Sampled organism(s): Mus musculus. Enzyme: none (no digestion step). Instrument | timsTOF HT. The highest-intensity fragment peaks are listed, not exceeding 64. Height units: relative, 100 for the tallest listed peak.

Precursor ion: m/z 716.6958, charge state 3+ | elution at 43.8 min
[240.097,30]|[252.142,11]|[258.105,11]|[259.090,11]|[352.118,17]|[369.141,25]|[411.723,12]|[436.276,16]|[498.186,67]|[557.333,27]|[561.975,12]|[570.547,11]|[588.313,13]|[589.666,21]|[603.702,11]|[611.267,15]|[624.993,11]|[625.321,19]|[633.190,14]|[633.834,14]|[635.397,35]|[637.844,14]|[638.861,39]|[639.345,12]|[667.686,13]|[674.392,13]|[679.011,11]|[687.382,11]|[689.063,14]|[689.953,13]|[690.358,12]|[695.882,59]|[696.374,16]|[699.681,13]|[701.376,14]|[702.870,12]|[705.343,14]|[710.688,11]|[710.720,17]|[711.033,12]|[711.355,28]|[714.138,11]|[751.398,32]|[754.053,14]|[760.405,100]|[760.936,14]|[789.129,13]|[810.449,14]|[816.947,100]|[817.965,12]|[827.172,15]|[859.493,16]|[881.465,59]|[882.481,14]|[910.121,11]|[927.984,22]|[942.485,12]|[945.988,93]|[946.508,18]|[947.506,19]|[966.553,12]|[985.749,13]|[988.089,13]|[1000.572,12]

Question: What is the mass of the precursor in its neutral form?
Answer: Applying (m/z − 1.00728) × 3 yields 2147.066 Da.

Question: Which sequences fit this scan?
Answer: EQEELENYIEHVLLHRP
Probability: 0.99

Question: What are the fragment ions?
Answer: b2-H2O at 240.10, b2 at 258.11, EE internal at 259.09, b3-H2O at 369.14, b4-H2O at 498.19, y9++ at 557.33, b5-H2O at 611.27, y5 at 635.40, y10++ at 638.86, y11++ at 695.88, precursor-H2O+++ at 710.69, y12-H2O++ at 751.40, y12++ at 760.41, y13++ at 816.95, y14++ at 881.47, y15++ at 945.99, y8 at 1000.57

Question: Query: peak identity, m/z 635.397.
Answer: mz=635.397; ion=y5; description=the last 5 residues (LLHRP), charge 1+

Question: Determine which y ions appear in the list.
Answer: y5, y8, y9, y10, y11, y12, y13, y14 and y15.

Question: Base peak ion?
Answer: m/z 760.405 represents y12++, namely the last 12 residues (ENYIEHVLLHRP), charge 2+.

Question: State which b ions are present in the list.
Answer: b2.